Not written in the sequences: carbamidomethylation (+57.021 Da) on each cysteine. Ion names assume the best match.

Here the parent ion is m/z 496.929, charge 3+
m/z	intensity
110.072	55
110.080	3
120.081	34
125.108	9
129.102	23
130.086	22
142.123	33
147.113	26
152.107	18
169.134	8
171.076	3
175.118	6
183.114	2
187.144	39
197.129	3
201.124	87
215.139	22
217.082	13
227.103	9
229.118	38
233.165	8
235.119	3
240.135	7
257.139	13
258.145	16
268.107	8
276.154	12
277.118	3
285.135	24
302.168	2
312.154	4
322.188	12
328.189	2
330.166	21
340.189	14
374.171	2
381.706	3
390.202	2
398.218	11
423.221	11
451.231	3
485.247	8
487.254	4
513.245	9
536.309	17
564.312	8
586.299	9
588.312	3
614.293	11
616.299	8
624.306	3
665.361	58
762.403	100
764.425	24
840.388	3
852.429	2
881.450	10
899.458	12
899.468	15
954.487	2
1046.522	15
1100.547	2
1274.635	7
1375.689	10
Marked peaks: 147.113 [y1], 276.154 [y2], 423.221 [y3], 536.309 [y4], 762.403 [y6], 381.706 [y6++], 899.458 [y7], 1046.522 [y8], 1274.635 [y10], 1375.689 [y11], 215.139 [b2], 330.166 [b3], 129.102 [y1-H2O], 130.086 [y1-NH3], 258.145 [y2-H2O], 881.450 [y7-H2O], 197.129 [b2-H2O], 312.154 [b3-H2O], 187.144 [a2], 302.168 [a3], 201.124 [int. DI-CO], 217.082 [int. TD], 227.103 [int. PE], 229.118 [int. DI], 235.119 [int. HP], 257.139 [int. FH-CO], 277.118 [int. FE], 285.135 [int. FH], 340.189 [int. PEL], 390.202 [int. ELF], 398.218 [int. IFH], 487.254 [int. PELF], 513.245 [int. DIFH], 616.299 [int. PELFE], 110.072 [imm H], 120.081 [imm F]
Suggested sequence: LTDIFHPELFEK
Estimated probability: 0.99
Mods: none; Calculated monoisotopic mass: 1487.7660 Da; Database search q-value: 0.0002

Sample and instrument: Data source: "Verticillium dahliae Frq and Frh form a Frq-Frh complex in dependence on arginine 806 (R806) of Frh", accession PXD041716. The sample was obtained from Verticillium dahliae JR2. Sample conditions: strain: JR2; material: mycelium; medium: simulated xylem medium; time: 2 days; extract: GFP pull-down eluate. The peptides result from digestion with trypsin. The instrument in this experiment was Q Exactive HF. These are deconvoluted peaks, so an ion of higher charge, the precursor included, can appear at its 1+ m/z.